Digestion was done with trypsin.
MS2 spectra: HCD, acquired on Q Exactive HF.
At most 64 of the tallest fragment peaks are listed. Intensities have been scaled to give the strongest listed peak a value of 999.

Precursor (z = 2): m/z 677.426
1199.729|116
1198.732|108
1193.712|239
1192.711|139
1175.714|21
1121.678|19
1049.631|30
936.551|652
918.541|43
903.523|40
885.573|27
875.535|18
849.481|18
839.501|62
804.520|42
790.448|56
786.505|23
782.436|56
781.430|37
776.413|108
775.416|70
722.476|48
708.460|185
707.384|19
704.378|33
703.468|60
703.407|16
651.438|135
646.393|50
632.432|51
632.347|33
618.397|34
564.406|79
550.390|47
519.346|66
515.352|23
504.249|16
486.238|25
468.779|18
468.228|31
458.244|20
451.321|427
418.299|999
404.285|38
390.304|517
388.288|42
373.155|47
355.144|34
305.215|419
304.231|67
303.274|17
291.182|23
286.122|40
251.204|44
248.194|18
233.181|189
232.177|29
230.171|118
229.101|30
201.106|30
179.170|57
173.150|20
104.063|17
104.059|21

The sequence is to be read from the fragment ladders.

The precursor at m/z 677.426 with charge 2+ has a neutral mass of 1352.837 Da.

y ions in order from the C-terminus, measured from water plus a proton (19.018):
y1 451.321: +432.303 = K(+304.21)
y2 564.406: +113.085 = L/I
y3 651.438: +87.032 = S
y4 708.460: +57.022 = G
y5 839.501: +131.041 = M
y6 936.551: +97.050 = P
The whole peptide (MH+) lies 417.29 above the last y ion, matching L/I with the terminal +304.21

b fragments, read from the N-terminus, starting with one proton (1.007):
b1 418.299: +417.292 = L/I with the terminal +304.21
b2 515.352: +97.053 = P
b3 646.393: +131.041 = M
b4 703.407: +57.014 = G
b5 790.448: +87.041 = S
b6 903.523: +113.075 = L/I
Going from the last b ion to the whole peptide (MH+ minus water): 432.31 = K(+304.21)

Peptide matched to the spectrum: (+304.21)-LPMGSIK(+304.21), computed mass 1352.835 Da. Telling L from I takes more than these masses.

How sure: 0.99
Assignments:
b1: 418.30
y6: 936.55
a1: 390.30
y1: 451.32
intact tag: 305.22
y4: 708.46
y3: 651.44
y2: 564.41
y5: 839.50
b5: 790.45
b3: 646.39
int PMGS: 373.16
y6-H2O: 918.54
b6: 903.52
int PMG: 286.12
a3: 618.40
int PM: 229.10
int PM-CO: 201.11
int PMGSI: 486.24
b2: 515.35
y6(2+): 468.78
a6: 875.54
b4: 703.41